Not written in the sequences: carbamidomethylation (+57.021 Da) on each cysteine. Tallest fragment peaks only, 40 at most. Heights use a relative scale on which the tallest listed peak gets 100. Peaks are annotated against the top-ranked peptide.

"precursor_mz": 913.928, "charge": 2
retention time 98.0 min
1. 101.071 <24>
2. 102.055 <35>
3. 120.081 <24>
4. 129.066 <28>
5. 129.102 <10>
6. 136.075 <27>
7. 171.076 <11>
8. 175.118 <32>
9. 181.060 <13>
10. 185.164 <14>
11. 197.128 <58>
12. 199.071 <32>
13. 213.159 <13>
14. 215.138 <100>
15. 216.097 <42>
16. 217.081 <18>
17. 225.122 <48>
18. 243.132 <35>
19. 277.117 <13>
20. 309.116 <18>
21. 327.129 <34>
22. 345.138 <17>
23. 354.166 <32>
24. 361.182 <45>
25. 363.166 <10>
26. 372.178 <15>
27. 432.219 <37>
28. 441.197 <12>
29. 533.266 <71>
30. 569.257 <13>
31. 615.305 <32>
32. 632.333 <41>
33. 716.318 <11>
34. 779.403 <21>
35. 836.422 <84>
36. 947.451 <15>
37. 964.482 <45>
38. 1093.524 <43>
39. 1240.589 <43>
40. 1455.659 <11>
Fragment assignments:
  175.12 y1 +R
  361.18 y3 +GE
  432.22 y4 +A
  533.27 y5 +T
  632.33 y6 +V
  779.40 y7 +F
  836.42 y8 +G
  964.48 y9 +Q
  1093.52 y10 +E
  1240.59 y11 +F
  243.13 b2 +EI
  372.18 b3 +E
  615.31 y6-NH3
  947.45 y9-NH3
  225.12 b2-H2O
  354.17 b3-H2O
  441.20 b4-H2O
  569.26 b5-H2O
  716.32 b6-H2O
  102.06 a1
  215.14 a2
  129.07 internal AG
  199.07 internal ES-H2O
  216.10 internal SQ
  217.08 internal ES
  277.12 internal FE
  327.13 internal ESQ-H2O
  345.14 internal ESQ
  363.17 internal SQF
  101.07 Q immonium
  120.08 F immonium
Putative peptide: EIESQFEQGFVTAGER [99%]
Mods: none; Calculated mass: 1825.8483 Da; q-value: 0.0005; Residues the ladder does not order: E1-I2, S4-Q5, G14-E15

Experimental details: Protease for the digest: trypsin. Spectra from Q Exactive, fragmentation method HCD.